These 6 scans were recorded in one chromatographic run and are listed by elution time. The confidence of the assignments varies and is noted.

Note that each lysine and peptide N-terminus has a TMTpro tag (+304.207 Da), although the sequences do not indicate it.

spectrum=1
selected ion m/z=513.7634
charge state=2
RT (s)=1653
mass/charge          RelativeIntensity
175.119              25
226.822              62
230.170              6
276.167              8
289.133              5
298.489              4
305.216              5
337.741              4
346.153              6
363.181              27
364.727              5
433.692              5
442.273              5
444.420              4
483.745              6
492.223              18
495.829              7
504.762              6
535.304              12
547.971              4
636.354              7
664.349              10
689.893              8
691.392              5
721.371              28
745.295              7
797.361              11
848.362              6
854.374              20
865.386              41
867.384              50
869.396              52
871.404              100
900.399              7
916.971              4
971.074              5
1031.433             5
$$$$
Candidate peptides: no confident match

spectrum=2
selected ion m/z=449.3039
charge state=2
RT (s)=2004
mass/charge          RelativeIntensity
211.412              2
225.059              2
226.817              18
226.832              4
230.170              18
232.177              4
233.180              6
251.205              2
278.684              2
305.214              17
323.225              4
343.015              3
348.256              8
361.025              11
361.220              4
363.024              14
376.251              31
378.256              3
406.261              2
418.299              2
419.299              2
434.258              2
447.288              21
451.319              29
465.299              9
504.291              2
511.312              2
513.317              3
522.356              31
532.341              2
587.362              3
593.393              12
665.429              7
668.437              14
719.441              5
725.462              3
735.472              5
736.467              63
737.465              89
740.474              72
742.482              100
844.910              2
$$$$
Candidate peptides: none found

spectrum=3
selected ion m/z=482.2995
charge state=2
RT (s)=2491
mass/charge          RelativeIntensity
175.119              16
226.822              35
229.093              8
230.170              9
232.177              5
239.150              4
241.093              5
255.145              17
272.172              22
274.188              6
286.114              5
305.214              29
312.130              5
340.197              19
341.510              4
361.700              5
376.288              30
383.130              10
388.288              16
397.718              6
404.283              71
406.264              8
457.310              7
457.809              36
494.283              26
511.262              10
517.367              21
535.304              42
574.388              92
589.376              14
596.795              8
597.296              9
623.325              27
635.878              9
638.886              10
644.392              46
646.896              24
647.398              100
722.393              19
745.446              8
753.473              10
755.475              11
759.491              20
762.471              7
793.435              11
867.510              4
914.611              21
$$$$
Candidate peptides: unidentified

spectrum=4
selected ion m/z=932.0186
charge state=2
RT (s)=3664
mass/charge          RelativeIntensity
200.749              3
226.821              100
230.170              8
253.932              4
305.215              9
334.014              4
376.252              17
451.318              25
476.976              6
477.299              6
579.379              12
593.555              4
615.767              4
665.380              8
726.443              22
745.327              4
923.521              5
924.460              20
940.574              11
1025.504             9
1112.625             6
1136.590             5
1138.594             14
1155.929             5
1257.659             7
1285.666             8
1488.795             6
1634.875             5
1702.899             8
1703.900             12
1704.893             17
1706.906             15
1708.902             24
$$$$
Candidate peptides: unidentified
Seems to contain ions of: ATSTSGDTLFQK (2+), giving 451.318 (y1); 477.299 (b2); 579.379 (y2); 665.380 (b4); 726.443 (y3); 924.460 (b7); 940.574 (y5); 1025.504 (b8); 1112.625 (y7); 1138.594 (b9); 1285.666 (b10); 1488.795 (y11)

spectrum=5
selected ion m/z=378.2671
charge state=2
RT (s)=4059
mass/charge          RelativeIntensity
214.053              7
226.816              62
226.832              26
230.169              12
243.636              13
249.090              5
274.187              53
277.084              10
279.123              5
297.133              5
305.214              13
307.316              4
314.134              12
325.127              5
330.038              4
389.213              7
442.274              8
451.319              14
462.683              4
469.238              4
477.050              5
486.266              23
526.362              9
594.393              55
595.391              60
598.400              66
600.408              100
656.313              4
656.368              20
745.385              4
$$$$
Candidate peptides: unidentified

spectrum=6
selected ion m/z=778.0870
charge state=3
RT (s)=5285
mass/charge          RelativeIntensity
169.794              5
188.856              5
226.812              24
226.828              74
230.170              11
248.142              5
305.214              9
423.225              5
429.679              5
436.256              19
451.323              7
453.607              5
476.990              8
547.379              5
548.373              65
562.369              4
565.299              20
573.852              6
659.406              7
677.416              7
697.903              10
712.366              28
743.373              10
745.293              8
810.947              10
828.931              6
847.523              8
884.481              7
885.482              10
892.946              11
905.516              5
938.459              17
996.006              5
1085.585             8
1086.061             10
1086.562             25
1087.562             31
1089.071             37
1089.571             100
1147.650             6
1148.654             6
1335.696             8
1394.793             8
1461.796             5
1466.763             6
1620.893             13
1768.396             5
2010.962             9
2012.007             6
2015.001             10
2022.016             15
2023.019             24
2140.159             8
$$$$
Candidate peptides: no confident match

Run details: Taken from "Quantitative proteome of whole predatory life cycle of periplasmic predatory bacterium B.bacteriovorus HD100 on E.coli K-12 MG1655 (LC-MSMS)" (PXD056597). The specimen is from Bdellovibrio bacteriovorus HD100. Conditions of this sample: strain: HD100 and K-12 MG1655; material: cell pellet; genotype: wild type; medium: Ca/HEPES buffer. Protease for the digest: trypsin. Spectrometer: Orbitrap Fusion Lumos.